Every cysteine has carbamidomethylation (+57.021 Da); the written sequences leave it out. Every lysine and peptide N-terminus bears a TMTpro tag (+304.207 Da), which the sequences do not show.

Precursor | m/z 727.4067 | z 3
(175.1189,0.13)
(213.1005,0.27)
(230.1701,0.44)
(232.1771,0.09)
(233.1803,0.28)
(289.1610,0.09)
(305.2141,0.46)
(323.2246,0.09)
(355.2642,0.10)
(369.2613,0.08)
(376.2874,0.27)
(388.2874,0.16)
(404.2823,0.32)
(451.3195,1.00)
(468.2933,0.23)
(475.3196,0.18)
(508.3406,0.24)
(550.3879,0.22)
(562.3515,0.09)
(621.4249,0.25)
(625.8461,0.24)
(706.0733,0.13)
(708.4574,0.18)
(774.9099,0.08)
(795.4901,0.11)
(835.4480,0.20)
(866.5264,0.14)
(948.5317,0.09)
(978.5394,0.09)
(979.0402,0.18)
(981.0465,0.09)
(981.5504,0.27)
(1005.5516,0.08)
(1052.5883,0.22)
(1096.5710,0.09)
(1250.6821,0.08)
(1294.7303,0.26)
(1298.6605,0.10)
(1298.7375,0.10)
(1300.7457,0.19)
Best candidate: KM(ox)DEADASSAVK, probability 0.99
Modifications: oxidation on M2; Mass error: +0.3 ppm; Share of listed intensity explained: 40%; Backbone bonds with an ion: 9 of 11; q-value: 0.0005; Taxon: Rattus norvegicus; Measured neutral mass: 2179.198 Da; Stretches of unproven order: M2-E4
Identified fragments:
ion	m/z
y1	451.32
y2	550.39
y3	621.42
y4	708.46
y5	795.49
y6	866.53
y7	981.55
y8	1052.59
b1 2+	369.26
b6-CH4SO	1250.68
precursor-CH4SO 3+	706.07
tag ion	305.21

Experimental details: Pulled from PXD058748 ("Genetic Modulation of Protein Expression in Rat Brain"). In terms of species, the sample is from Rattus norvegicus. Conditions of this sample: material: whole brain. The sample was digested using trypsin. MS/MS on Orbitrap Fusion, fragmentation by HCD.